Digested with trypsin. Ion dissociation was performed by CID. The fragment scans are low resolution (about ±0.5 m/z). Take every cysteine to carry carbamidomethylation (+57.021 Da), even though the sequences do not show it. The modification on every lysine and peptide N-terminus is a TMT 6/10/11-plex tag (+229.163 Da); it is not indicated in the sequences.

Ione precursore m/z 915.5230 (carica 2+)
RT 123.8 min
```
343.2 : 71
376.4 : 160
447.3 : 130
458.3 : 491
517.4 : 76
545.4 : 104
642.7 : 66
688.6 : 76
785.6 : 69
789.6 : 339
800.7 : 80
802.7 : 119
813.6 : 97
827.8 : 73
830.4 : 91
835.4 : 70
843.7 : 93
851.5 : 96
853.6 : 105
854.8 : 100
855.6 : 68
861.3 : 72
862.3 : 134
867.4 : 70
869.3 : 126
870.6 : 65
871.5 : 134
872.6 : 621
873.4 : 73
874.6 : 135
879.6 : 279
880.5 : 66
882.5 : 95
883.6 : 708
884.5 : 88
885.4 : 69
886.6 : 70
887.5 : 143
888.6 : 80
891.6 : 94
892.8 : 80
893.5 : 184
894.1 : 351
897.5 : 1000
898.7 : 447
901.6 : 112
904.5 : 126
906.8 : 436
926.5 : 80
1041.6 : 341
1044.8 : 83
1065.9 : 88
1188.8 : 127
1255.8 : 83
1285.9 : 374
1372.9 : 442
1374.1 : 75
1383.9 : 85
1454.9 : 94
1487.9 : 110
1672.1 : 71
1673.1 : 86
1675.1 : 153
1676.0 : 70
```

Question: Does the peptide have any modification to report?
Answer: No.

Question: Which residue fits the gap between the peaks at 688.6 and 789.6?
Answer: Subtraction gives 101.0, which matches the residue mass of threonine (T) (101.0).

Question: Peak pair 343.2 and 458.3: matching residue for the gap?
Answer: The spacing of 115.1 matches aspartate (D), whose residue mass is 115.0.

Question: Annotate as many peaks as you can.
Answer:
376.4 y1
447.3 y2
688.6 y4
789.6 y5
904.5 y6
1188.8 y9
1285.9 y10
1372.9 y11
1487.9 y12
343.2 b1
458.3 b2
545.4 b3
642.7 b4
813.6 b6
926.5 b7
1041.6 b8
1255.8 b10
1383.9 b11
1454.9 b12
886.6 y6-H2O
517.4 a3
785.6 a6
906.8 parent-H2O^2
1374.1 y11 13C

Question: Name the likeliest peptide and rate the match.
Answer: LDSPGNLDTLQAK, probability 99%

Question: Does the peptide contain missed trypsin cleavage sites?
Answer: There are none.

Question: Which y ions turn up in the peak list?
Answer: y1, y2, y4, y5, y6, y9, y10, y11 and y12.